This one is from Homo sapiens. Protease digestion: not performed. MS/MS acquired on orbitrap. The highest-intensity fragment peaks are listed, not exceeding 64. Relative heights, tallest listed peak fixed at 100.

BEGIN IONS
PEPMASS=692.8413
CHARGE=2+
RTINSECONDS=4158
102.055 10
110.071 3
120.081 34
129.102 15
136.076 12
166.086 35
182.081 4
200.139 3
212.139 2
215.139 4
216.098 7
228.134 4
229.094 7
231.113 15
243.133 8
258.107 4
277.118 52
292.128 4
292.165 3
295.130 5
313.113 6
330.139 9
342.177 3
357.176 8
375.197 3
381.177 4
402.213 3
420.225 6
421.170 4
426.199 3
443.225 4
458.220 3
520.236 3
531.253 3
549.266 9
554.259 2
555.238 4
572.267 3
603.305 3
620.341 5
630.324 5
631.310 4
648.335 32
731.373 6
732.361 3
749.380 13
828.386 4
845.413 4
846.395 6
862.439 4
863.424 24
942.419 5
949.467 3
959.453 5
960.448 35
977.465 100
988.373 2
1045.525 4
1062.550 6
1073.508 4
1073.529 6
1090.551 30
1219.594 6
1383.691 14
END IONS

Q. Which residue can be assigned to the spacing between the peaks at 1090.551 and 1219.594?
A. The gap is 129.043, which matches glutamate (E), residue mass 129.043.

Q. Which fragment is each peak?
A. [(166.09, "y1"), (295.13, "y2"), (292.17, "b2"), (420.23, "b3"), (549.27, "b4"), (648.34, "b5"), (749.38, "b6"), (375.20, "b6^2"), (863.42, "b7"), (977.47, "b8"), (1090.55, "b9"), (1219.59, "b10"), (277.12, "y2-H2O"), (402.21, "b3-H2O"), (531.25, "b4-H2O"), (630.32, "b5-H2O"), (631.31, "b5-NH3"), (731.37, "b6-H2O"), (732.36, "b6-NH3"), (845.41, "b7-H2O"), (846.40, "b7-NH3"), (959.45, "b8-H2O"), (960.45, "b8-NH3"), (1073.53, "b9-NH3"), (620.34, "a5"), (949.47, "a8"), (1062.55, "a9"), (200.14, "int. NL-CO"), (215.14, "int. LE-CO"), (216.10, "int. TN"), (228.13, "int. NL"), (229.09, "int. NN"), (243.13, "int. LE"), (258.11, "int. QE"), (292.13, "int. YQ"), (330.14, "int. TNN"), (342.18, "int. NNL"), (357.18, "int. QEV"), (421.17, "int. YQE"), (443.23, "int. TNNL"), (520.24, "int. YQEV"), (102.06, "immonium E"), (120.08, "immonium F"), (136.08, "immonium Y")]

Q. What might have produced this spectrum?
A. {"KYQEVTNNLEF": "very high"}

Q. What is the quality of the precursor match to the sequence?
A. A theoretical m/z of 692.8408 puts the error at +0.7 ppm.

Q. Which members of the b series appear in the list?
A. b2, b3, b4, b5, b6, b7, b8, b9 and b10.